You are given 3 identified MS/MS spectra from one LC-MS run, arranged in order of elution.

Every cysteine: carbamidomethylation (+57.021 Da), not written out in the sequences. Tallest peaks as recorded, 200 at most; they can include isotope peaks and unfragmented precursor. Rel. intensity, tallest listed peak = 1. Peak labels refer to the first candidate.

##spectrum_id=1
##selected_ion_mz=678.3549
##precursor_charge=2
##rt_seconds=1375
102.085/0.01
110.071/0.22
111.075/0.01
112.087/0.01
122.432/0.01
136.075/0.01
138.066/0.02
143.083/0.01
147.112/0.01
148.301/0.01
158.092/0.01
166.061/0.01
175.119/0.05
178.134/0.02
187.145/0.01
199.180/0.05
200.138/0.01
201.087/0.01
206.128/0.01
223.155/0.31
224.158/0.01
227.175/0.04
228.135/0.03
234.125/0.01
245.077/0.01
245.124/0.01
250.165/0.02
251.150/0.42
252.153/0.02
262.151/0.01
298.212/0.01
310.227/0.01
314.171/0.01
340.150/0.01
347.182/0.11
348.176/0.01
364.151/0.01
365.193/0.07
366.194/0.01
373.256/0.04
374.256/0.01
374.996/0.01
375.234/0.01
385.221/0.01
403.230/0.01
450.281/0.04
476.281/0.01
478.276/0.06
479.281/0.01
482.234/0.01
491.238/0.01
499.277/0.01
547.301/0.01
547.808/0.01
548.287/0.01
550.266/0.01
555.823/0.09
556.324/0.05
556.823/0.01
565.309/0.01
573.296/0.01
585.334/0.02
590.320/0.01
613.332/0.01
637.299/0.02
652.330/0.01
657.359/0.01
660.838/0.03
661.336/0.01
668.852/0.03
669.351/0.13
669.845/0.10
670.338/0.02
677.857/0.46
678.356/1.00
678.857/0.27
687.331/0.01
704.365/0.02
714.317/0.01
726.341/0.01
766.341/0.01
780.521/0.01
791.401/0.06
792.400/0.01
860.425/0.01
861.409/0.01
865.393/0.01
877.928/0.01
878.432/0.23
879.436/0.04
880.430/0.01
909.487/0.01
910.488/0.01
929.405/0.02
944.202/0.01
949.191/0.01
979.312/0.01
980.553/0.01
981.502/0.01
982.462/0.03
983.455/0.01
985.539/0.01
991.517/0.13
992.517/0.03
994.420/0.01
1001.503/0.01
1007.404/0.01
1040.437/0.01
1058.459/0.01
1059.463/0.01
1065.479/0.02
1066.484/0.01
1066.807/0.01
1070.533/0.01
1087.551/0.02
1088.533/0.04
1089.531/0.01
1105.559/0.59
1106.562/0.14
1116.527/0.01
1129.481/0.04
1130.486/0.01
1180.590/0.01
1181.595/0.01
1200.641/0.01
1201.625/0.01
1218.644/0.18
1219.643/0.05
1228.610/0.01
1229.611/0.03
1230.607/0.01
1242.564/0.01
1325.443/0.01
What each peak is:
- 110.071: H immonium
- 111.075: H immonium 13C
- 112.087: R-NH3 immonium
- 158.092: y1-NH3
- 175.119: y1
- 200.138: internal LN-CO
- 223.155: a2
- 224.158: a2 13C
- 228.135: internal LN
- 245.124: y2-NH3
- 251.150: b2
- 252.153: b2 13C
- 262.151: y2
- 347.182: b3-H2O
- 365.193: b3
- 366.194: b3 13C
- 375.234: y3
- 450.281: a4
- 476.281: y4
- 478.276: b4
- 479.281: b4 13C
- 482.234: b9-H2O²⁺
- 491.238: b9²⁺
- 547.301: b5-H2O
- 548.287: b5-NH3
- 565.309: b5
- 573.296: y5-NH3
- 590.320: y5
- 669.351: prec-H2O²⁺
- 678.356: prec²⁺
- 678.857: prec²⁺ 13C
- 704.365: y6
- 791.401: y7
- 792.400: y7 13C
- 860.425: y8-H2O
- 861.409: y8-NH3
- 878.432: y8
- 879.436: y8 13C
- 991.517: y9
- 992.517: y9 13C
- 1087.551: y10-H2O
- 1088.533: y10-NH3
- 1089.531: y10-NH3 13C
- 1105.559: y10
- 1106.562: y10 13C
- 1200.641: y11-H2O
- 1201.625: y11-NH3
- 1218.644: y11
- 1219.643: y11 13C
Match: HLNISSNNTLSR, firm, 99%
Calculated mass: 1354.6953 Da; Matched intensity: 74%; Bond coverage: 11 of 11; Observed mass: 1354.695 Da

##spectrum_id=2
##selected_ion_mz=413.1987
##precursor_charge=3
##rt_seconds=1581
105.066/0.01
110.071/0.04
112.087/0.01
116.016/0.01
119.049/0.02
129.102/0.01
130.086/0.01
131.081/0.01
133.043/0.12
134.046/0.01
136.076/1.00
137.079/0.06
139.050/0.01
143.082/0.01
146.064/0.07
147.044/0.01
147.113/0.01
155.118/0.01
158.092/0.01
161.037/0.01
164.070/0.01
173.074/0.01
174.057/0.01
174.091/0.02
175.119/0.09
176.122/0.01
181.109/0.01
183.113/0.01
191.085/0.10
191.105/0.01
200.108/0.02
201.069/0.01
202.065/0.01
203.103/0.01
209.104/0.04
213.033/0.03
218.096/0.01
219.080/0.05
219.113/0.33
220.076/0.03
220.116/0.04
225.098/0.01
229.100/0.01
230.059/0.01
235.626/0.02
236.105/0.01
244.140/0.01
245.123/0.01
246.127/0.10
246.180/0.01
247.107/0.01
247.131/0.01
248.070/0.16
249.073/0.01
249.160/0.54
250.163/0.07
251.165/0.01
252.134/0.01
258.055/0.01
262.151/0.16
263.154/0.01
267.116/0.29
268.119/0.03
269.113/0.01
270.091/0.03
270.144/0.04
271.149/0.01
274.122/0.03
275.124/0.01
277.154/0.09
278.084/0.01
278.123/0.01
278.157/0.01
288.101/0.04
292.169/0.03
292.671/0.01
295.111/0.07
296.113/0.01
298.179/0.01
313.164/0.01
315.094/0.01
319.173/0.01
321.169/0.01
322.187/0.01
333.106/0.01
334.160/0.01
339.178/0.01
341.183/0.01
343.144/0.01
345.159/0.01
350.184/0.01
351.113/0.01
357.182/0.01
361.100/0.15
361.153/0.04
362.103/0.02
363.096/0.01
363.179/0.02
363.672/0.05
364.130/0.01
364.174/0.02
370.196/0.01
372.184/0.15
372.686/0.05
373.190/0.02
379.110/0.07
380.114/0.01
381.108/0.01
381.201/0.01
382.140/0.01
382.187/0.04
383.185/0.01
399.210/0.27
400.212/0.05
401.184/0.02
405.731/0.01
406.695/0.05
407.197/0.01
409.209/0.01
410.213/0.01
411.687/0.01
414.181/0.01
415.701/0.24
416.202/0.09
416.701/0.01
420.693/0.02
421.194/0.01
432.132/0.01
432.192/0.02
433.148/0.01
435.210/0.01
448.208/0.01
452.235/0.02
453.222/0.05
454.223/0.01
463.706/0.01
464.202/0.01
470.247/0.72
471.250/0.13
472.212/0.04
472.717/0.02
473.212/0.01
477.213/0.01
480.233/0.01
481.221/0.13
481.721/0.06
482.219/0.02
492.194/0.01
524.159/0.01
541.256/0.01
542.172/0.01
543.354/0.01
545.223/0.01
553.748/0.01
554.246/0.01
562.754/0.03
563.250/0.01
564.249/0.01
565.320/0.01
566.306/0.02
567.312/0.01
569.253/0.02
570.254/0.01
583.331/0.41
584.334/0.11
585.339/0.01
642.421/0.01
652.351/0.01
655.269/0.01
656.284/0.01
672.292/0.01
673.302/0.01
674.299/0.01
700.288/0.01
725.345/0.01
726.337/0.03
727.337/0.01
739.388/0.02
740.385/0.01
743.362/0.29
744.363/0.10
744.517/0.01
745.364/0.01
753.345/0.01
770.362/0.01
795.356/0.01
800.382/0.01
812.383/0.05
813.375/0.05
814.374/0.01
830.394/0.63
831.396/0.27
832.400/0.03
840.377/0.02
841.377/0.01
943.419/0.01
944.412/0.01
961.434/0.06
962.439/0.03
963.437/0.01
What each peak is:
- 110.071: H immonium
- 112.087: R-NH3 immonium
- 133.043: C(cam) immonium
- 134.046: C(cam) immonium 13C
- 136.076: Y immonium
- 137.079: Y immonium 13C
- 158.092: y1-NH3
- 175.119: y1
- 176.122: y1 13C
- 181.109: internal AH-CO
- 191.085: internal MS-CO
- 191.105: y3-H2O²⁺
- 200.108: y3²⁺
- 201.069: internal MS-H2O
- 209.104: internal AH
- 219.080: internal MS
- 220.076: internal SC-CO
- 225.098: internal HS
- 230.059: internal SC-H2O
- 235.626: y4²⁺
- 244.140: y2-H2O
- 245.123: y2-NH3
- 246.127: internal CI-CO
- 247.131: internal CI-CO 13C
- 248.070: internal SC
- 249.073: internal SC 13C
- 249.160: a2
- 250.163: a2 13C
- 251.165: a2 13C2
- 262.151: y2
- 263.154: y2 13C
- 267.116: internal YM-CO
- 268.119: internal YM-CO 13C
- 274.122: internal CI
- 275.124: internal CI 13C
- 277.154: b2
- 278.157: b2 13C
- 292.169: y5²⁺
- 292.671: y5²⁺ 13C
- 295.111: internal YM
- 296.113: internal YM 13C
- 322.187: internal IAH
- 343.144: internal SCI-H2O
- 345.159: internal CIA
- 361.100: internal MSC-H2O
- 361.153: internal SCI
- 362.103: internal MSC-H2O 13C
- 363.179: y6-H2O²⁺
- 363.672: y6-NH3²⁺
- 364.130: internal YMS-H2O
- 364.174: y6-NH3²⁺ 13C
- 372.184: y6²⁺
- 372.686: y6²⁺ 13C
- 373.190: y6²⁺ 13C2
- 379.110: internal MSC
- 380.114: internal MSC 13C
- 381.201: y3-H2O
- 382.140: internal YMS
- 382.187: y3-NH3
- 399.210: y3
- 400.212: y3 13C
- 406.695: y7-H2O²⁺
- 407.197: y7-H2O²⁺ 13C
- 415.701: y7²⁺
- 416.202: y7²⁺ 13C
- 416.701: y7²⁺ 13C2
- 432.192: internal SCIA
- 452.235: y4-H2O
- 453.222: y4-NH3
- 454.223: y4-NH3 13C
- 470.247: y4
- 471.250: y4 13C
- 472.212: y8-H2O²⁺
- 472.717: y8-H2O²⁺ 13C
- 477.213: b4-H2O
- 481.221: y8²⁺
- 481.721: y8²⁺ 13C
- 482.219: internal CIAH
- 492.194: internal MSCI
- 542.172: internal YMSC
- 553.748: y9-H2O²⁺
- 554.246: y9-H2O²⁺ 13C
- 562.754: y9²⁺
- 563.250: y9²⁺ 13C
- 565.320: y5-H2O
- 566.306: y5-NH3
- 567.312: y5-NH3 13C
- 583.331: y5
- 584.334: y5 13C
- 585.339: y5 13C2
- 725.345: y6-H2O
- 726.337: y6-NH3
- 727.337: y6-NH3 13C
- 743.362: y6
- 744.363: y6 13C
- 745.364: y6 13C2
- 812.383: y7-H2O
- 813.375: y7-NH3
- 814.374: y7-NH3 13C
- 830.394: y7
- 831.396: y7 13C
- 832.400: y7 13C2
- 943.419: y8-H2O
- 944.412: y8-NH3
- 961.434: y8
- 962.439: y8 13C
- 963.437: y8 13C2
Match: LYMSCIAHSR, firm, 99%
Calculated mass: 1236.5743 Da; Matched intensity: 87%; Bond coverage: 9 of 9; Observed mass: 1236.574 Da

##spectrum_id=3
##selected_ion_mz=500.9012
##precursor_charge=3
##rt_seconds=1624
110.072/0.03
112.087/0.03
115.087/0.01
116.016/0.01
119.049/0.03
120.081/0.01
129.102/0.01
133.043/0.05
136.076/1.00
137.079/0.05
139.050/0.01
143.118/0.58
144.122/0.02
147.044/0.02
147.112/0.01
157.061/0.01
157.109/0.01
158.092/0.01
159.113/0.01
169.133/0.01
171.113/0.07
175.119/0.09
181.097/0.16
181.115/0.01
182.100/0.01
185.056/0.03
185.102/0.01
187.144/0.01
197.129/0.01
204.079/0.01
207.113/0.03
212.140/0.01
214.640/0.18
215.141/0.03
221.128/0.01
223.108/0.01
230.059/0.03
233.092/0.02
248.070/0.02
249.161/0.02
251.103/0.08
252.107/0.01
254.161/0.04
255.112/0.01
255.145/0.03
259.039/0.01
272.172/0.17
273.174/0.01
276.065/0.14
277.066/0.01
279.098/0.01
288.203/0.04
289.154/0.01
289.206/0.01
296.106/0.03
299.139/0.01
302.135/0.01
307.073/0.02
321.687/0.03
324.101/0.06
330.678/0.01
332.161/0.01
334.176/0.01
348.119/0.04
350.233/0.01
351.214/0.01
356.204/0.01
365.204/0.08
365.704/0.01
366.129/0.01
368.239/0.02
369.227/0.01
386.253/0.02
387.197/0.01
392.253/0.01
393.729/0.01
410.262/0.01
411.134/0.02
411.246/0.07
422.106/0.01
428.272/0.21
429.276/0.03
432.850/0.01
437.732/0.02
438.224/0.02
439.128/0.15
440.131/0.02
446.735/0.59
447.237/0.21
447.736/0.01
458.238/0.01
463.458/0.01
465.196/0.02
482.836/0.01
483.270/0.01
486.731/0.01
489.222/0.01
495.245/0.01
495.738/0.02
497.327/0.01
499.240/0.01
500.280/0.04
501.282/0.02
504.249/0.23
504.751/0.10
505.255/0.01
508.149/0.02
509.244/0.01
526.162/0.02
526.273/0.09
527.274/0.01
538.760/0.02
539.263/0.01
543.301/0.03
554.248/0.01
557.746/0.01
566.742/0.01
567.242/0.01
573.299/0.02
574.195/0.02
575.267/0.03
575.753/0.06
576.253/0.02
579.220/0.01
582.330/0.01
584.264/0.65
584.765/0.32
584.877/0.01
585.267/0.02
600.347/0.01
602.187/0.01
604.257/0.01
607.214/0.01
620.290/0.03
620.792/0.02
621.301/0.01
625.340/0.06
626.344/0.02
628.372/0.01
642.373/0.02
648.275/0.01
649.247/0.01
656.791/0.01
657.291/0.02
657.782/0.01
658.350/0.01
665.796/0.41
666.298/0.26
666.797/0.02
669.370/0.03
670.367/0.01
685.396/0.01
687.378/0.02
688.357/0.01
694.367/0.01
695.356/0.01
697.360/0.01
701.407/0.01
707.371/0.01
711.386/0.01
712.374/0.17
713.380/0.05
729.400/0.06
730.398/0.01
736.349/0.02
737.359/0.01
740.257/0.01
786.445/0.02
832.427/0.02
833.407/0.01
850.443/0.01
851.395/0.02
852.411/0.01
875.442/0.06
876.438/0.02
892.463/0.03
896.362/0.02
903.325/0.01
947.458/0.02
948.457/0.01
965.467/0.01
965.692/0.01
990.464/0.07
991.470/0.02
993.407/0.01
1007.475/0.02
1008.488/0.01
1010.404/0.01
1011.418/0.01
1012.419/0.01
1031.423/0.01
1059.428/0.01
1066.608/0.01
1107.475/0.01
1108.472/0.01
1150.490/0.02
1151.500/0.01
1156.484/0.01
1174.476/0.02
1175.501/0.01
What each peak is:
- 112.087: R-NH3 immonium
- 133.043: C(cam) immonium
- 136.076: Y immonium
- 137.079: Y immonium 13C
- 143.118: a2
- 144.122: a2 13C
- 157.109: y1-H2O
- 158.092: y1-NH3
- 171.113: b2
- 175.119: y1
- 214.640: y3²⁺
- 215.141: y3²⁺ 13C
- 223.108: internal YS-CO
- 233.092: internal YS-H2O
- 248.070: internal CD-CO
- 251.103: internal YS
- 252.107: internal YS 13C
- 254.161: y2-H2O
- 255.145: y2-NH3
- 272.172: y2
- 273.174: y2 13C
- 276.065: internal CD
- 277.066: internal CD 13C
- 279.098: internal DY
- 296.106: internal YC-CO
- 302.135: internal SVD
- 321.687: y5²⁺
- 324.101: internal YC
- 334.176: b3
- 348.119: internal DYS-H2O
- 365.204: y6²⁺
- 365.704: y6²⁺ 13C
- 366.129: internal DYS
- 410.262: y3-H2O
- 411.246: y3-NH3
- 428.272: y3
- 429.276: y3 13C
- 437.732: y7-H2O²⁺
- 438.224: y7-NH3²⁺
- 439.128: internal YCD
- 440.131: internal YCD 13C
- 446.735: y7²⁺
- 447.237: y7²⁺ 13C
- 447.736: y7²⁺ 13C2
- 458.238: internal SVDR
- 465.196: internal DYSV
- 495.245: y8-H2O²⁺
- 495.738: y8-NH3²⁺
- 504.249: y8²⁺
- 504.751: y8²⁺ 13C
- 505.255: y8²⁺ 13C2
- 526.162: internal CDYS
- 526.273: y4-NH3
- 527.274: y4-NH3 13C
- 543.301: y4
- 575.753: y9-NH3²⁺
- 576.253: y9-NH3²⁺ 13C
- 584.264: y9²⁺
- 584.765: y9²⁺ 13C
- 585.267: y9²⁺ 13C2
- 602.187: internal YCDY
- 625.340: y5-NH3
- 626.344: y5-NH3 13C
- 642.373: y5
- 656.791: y10-H2O²⁺
- 665.796: y10²⁺
- 666.298: y10²⁺ 13C
- 666.797: y10²⁺ 13C2
- 711.386: y6-H2O
- 712.374: y6-NH3
- 713.380: y6-NH3 13C
- 729.400: y6
- 730.398: y6 13C
- 875.442: y7-NH3
- 876.438: y7-NH3 13C
- 892.463: y7
- 990.464: y8-NH3
- 991.470: y8-NH3 13C
- 1150.490: y9-NH3
- 1151.500: y9-NH3 13C
Match: GLYCDYSVDRPR, firm, 99%
Calculated mass: 1499.6827 Da; Matched intensity: 82%; Bond coverage: 10 of 11; Observed mass: 1499.682 Da

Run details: Recorded for this sample: run type: standard. Fragmentation | HCD. Sample: chemically synthesised peptides.